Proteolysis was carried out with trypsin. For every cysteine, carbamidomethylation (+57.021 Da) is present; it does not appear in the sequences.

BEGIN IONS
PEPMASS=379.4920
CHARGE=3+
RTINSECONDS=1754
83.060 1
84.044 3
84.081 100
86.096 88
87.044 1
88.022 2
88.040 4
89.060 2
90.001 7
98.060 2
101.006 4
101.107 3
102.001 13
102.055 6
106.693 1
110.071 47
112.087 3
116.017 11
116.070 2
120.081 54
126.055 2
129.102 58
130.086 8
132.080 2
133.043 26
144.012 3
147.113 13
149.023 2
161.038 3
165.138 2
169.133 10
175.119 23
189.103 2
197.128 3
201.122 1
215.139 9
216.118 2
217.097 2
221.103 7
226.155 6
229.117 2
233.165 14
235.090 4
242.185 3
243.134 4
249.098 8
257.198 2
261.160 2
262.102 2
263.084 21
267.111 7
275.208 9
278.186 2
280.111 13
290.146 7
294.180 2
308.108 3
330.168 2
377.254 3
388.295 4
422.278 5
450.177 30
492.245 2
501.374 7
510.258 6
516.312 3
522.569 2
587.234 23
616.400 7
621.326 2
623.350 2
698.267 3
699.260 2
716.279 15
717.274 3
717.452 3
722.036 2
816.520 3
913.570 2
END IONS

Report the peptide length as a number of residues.
It contains 8 residues.

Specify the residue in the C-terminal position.
Arginine, R.

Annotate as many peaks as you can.
y1+: 175.12
y2+: 290.15
y3+: 450.18
y4+: 587.23
y5+: 716.28
b2+: 308.11
y5-H2O+: 698.27
a1+: 133.04
a2+: 280.11
int. LE-CO: 215.14
int. FL-CO: 233.17
int. LE: 243.13
int. EH-H2O: 249.10
int. FL: 261.16
int. EH: 267.11
immonium E-H2O: 84.04
immonium L/I: 86.10
immonium D: 88.04
immonium E: 102.06
immonium H: 110.07
immonium R-NH3: 112.09
immonium F: 120.08

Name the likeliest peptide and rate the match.
CFLEHCDR (confidence 0.99)

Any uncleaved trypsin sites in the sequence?
Zero.